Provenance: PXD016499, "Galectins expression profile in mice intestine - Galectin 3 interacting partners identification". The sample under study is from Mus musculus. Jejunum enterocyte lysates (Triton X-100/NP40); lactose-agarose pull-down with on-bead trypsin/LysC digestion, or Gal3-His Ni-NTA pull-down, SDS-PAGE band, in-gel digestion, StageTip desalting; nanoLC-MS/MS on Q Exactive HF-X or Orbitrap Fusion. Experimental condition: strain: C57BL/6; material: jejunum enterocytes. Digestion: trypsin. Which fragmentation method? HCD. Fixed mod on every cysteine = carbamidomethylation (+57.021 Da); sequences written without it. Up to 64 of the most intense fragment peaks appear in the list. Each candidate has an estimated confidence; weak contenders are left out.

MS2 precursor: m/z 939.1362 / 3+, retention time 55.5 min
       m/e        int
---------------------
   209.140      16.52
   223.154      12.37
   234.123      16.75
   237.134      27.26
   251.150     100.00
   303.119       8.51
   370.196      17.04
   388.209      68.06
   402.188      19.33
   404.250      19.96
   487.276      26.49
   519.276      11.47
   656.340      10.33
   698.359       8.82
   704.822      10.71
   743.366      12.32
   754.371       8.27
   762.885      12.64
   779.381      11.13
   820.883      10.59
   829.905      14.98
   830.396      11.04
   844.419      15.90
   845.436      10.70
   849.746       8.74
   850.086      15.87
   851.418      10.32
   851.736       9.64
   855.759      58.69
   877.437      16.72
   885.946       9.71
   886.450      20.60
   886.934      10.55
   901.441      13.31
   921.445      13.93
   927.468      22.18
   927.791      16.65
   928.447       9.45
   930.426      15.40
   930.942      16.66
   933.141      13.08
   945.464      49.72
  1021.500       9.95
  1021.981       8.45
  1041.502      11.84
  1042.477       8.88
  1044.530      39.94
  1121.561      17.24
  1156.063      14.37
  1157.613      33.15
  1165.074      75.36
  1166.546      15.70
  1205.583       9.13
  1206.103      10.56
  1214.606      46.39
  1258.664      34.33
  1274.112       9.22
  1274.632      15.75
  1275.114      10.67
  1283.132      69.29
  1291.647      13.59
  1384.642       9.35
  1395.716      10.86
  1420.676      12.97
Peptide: LHHVSSLAW(+31.99)LDEHTLVTTSHDASVK (75%)
Measured neutral mass: 2814.387 Da
Labelled peaks: 404.250 y4; 519.276 y5 +D; 656.340 y6 +H; 743.366 y7 +S; 844.419 y8 +T; 945.464 y9 +T; 1044.530 y10 +V; 1157.613 y11 +L; 1258.664 y12 +T; 1395.716 y13 +H; 698.359 y13^2; 762.885 y14^2 +E; 1021.500 y18^2; 1121.561 y20^2 +SL; 1165.074 y21^2 +S; 1214.606 y22^2 +V; 1283.132 y23^2 +H; 855.759 y23^3; 901.441 y24^3 +H; 251.150 b2 +LH; 388.209 b3 +H; 487.276 b4 +V; 1291.647 b11; 1420.676 b12 +E; 779.381 b13^2 +H; 829.905 b14^2 +T; 886.450 b15^2 +L; 927.468 y9-H2O; 928.447 y9-NH3; 754.371 y14-NH3^2; 1156.063 y21-H2O^2; 1205.583 y22-H2O^2; 1206.103 y22-NH3^2; 1274.112 y23-H2O^2; 1274.632 y23-NH3^2; 370.196 b3-H2O; 820.883 b14-H2O^2; 877.437 b15-H2O^2; 223.154 a2; 933.141 parent-H2O^3; 209.140 internal-HV-CO; 237.134 internal-HV